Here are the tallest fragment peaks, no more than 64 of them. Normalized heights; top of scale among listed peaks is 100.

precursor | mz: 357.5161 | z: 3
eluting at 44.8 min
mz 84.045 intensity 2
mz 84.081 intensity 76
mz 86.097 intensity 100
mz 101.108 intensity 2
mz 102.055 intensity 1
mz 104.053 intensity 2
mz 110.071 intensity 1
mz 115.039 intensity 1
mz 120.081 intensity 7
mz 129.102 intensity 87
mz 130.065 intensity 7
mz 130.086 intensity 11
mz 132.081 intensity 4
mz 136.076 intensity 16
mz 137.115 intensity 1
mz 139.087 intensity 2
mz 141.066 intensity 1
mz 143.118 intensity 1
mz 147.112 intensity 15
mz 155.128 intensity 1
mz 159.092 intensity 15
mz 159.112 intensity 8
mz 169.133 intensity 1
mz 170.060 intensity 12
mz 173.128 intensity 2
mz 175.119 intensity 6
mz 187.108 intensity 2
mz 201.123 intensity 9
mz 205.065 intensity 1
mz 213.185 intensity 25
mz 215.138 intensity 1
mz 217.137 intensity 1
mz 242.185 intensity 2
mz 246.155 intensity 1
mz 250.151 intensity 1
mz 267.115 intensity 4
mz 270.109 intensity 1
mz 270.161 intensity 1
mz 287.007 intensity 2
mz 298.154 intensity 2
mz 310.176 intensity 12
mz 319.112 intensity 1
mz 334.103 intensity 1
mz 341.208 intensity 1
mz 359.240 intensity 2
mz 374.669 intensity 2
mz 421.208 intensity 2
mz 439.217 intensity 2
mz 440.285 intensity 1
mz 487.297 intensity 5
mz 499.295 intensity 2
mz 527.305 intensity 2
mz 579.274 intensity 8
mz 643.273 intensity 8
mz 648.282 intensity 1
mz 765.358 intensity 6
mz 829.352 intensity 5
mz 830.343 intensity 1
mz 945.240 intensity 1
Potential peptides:
1. LKWGM[+15.9949]EYK, 0.99
PTMs: oxidation on M5 | Monoisotopic mass: 1069.5267 Da | Error: -0.2 ppm | Matched intensity: 75% | From protein: Small nuclear ribonucleoprotein F (SNRPF, P62306) | Location: 23-30 | Protein's organism: Homo sapiens | Neutral mass: 1069.526 Da
Peak labels: y1+ (147.112); y2+ (310.176); y3+ (439.217); y5+ (643.273); y6+ (829.352); b2+ (242.185); y1-H2O+ (129.102); y1-NH3+ (130.086); y3-H2O+ (421.208); y5-CH4SO+ (579.274); y6-CH4SO+ (765.358); internal GM[+15.9949]E (334.103); imm. E-H2O (84.045); imm. K-NH3 (84.081); imm. L/I (86.097); imm. K (101.108); imm. E (102.055); imm. M (104.053); imm. Y (136.076); imm. W (159.092)

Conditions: Biological source: Homo sapiens. Conditions of this sample: material: cultured cells; fraction: HILIC fraction 9. Digestion was done with trypsin. Fragmented using HCD.